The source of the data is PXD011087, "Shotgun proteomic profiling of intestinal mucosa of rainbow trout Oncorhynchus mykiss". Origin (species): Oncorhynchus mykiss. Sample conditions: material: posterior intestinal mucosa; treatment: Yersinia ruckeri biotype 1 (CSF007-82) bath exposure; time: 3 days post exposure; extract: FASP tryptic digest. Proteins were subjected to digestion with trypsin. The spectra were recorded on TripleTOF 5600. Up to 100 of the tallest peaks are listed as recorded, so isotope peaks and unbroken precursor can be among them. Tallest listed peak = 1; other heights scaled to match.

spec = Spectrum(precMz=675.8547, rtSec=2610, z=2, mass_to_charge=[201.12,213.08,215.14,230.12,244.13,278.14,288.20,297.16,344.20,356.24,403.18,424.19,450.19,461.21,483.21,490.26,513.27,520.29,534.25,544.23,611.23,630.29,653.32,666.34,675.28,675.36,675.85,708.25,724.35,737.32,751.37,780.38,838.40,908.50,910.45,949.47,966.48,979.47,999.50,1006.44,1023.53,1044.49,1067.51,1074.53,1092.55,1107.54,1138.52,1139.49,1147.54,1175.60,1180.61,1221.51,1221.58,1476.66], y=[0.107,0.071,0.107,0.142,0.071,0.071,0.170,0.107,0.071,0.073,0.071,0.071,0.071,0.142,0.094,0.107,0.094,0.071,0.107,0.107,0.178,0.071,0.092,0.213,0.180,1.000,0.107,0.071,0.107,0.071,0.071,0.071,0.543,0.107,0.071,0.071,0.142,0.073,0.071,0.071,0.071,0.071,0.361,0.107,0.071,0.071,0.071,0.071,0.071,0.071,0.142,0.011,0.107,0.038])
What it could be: {"GIITQNAYSEVR": 0.99}
Modifications: none; Calculated mass: 1349.6939 Da; Precursor error: +0.7 ppm; Matched intensity: 26%; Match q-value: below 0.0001; Protein match: PYD and CARD domain containing (A0A8C7S9K7); Position in protein: 136-147; Neutral mass: 1349.695 Da; Order not shown by the fragments: G1-I2, S9-R12
Assignments:
y4: 490.26
y9++: 534.25
y5: 653.32
parent++: 675.85
y6: 724.35
y7: 838.40
y8: 966.48
y9: 1067.51
y10: 1180.61